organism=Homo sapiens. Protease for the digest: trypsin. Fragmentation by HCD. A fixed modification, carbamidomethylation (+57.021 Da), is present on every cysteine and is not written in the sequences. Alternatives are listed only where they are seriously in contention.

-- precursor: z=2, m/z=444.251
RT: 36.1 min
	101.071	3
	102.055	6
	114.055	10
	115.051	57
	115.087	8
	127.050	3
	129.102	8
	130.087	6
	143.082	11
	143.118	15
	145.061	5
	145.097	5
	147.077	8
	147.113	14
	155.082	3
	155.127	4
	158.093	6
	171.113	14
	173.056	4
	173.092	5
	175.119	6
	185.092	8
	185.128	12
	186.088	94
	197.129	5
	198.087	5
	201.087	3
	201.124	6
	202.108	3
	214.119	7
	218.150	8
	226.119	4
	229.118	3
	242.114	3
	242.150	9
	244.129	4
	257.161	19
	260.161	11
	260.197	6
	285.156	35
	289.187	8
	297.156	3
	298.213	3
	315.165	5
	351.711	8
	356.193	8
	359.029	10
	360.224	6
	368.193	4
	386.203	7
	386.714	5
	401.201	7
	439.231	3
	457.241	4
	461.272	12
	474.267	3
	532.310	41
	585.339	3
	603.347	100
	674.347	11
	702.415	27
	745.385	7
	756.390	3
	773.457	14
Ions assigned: 147.113 y1 | 218.150 y2 | 289.187 y3 | 360.224 y4 | 461.272 y5 | 532.310 y6 | 603.347 y7 | 702.415 y8 | 351.711 y8^2 | 773.457 y9 | 115.051 b1 | 186.088 b2 | 285.156 b3 | 356.193 b4 | 129.102 y1-H2O | 130.087 y1-NH3 | 201.124 y2-NH3 | 585.339 y7-H2O | 158.093 a2 | 257.161 a3 | 115.087 int(AA-CO) | 143.082 int(AA) | 143.118 int(AV-CO) | 145.097 int(AT-CO) | 155.082 int(AT-H2O) | 171.113 int(AV) | 173.092 int(AT) | 214.119 int(AAA) | 226.119 int(AAT-H2O) | 242.150 int(AVA) | 244.129 int(AAT) | 315.165 int(AATA)
ID: [Carbamyl]-AAVAATAAAK
Posterior probability: 99%
Elemental formula: C37H66N12O13; Calculated mass: 886.4872 Da; Intensity explained: 76%; Bonds covered: 9 of 9; Taxon: Homo sapiens; Observed mass: 886.487 Da; Residues the ladder does not order: none